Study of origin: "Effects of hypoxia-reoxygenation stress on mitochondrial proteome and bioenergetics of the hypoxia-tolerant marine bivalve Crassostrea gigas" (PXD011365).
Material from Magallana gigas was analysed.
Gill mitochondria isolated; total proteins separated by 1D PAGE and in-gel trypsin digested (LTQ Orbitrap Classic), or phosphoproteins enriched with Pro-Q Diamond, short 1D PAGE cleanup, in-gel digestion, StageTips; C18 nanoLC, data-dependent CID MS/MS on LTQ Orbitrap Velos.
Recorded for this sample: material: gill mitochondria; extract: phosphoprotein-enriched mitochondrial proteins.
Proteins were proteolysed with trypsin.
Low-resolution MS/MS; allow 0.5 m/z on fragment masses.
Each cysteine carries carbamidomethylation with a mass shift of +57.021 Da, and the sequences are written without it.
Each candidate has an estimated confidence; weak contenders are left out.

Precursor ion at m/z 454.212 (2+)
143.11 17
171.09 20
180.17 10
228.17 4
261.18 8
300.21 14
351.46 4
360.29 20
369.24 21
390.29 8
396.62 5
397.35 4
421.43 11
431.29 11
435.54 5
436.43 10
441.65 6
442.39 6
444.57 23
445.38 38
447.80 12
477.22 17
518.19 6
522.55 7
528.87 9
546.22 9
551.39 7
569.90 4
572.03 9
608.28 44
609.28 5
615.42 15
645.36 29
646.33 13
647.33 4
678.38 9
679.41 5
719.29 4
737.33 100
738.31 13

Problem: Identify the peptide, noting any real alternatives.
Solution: {"GIEMSNEK": "firm"}

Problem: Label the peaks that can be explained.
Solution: 143.11 [a2], 171.09 [b2], 300.21 [b3], 360.29 [y6-H2O^2], 369.24 [y6^2], 390.29 [y3], 431.29 [b4], 445.38 [precursor-H2O^2], 477.22 [y4], 518.19 [b5], 608.28 [y5], 609.28 [y5 13C], 719.29 [y6-H2O], 737.33 [y6], 738.31 [y6 13C]